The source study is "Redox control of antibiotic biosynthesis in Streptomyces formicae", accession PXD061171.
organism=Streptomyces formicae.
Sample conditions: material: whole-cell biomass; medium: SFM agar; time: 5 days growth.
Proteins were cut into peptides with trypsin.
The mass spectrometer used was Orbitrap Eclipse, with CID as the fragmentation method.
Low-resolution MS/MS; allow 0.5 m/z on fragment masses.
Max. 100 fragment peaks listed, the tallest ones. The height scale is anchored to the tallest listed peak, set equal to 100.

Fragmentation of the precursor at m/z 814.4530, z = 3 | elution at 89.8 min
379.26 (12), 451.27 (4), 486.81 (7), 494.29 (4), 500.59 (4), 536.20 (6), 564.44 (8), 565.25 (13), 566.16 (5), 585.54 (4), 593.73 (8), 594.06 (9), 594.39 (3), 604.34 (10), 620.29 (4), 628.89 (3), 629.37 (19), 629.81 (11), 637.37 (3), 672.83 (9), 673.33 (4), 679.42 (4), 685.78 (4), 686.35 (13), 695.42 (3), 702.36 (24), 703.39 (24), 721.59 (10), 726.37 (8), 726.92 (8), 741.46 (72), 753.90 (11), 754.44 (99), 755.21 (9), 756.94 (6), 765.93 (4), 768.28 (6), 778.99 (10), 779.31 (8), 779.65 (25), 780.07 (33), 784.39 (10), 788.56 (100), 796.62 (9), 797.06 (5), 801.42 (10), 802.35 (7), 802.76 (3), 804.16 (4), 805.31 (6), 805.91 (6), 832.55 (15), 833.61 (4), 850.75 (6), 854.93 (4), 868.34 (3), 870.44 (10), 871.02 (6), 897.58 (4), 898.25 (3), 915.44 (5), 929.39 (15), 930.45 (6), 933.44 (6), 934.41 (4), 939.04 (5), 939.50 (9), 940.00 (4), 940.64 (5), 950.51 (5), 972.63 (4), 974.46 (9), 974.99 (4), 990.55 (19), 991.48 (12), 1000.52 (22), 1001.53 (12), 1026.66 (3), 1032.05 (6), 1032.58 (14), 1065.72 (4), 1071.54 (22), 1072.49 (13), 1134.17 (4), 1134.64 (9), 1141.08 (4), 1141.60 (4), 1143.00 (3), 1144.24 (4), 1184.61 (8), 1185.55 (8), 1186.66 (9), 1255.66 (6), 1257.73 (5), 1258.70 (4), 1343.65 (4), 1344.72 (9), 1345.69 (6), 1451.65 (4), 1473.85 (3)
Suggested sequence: (tmtpro)-LSVVETGPVALAAQVHADGFR
Posterior probability: 0.99
Modifications: a TMTpro tag on the N-terminus
Calculated monoisotopic mass: 2440.3399 Da
Share of listed intensity explained: 43%
Bonds covered: 15 of 20
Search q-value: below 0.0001
From protein: Putative ROK-family transcriptional regulator (KY5_0858c, A0A291Q308)
Protein positions: 88-108
Peak assignments: y15++ at 754.44, y6 at 702.36, y9 at 1000.52, y10 at 1071.54, b7 at 990.55, b10++ at 629.37, b5 at 832.55, y8 at 929.39, y5 at 565.25, y10 isotope at 1072.49, y9 isotope at 1001.53, y3 at 379.26, b7 isotope at 991.48, y7-NH3 at 784.39, b3 at 604.34, b15++ or y17++ at 870.44, b12++ at 721.59, y7 at 801.42, y16-H2O++ at 796.62, b16++ at 939.50, b9 at 1186.66, b17++ at 974.46, y11 at 1184.61, y14++ at 726.37, y8 isotope at 930.45, b13++ at 756.94, y12 at 1255.66, b18++ at 1032.05, b10 at 1257.73, y5 isotope at 566.16, y4 at 494.29, b7-H2O at 972.63, b10 isotope at 1258.70, b20++ at 1134.17, b5 isotope at 833.61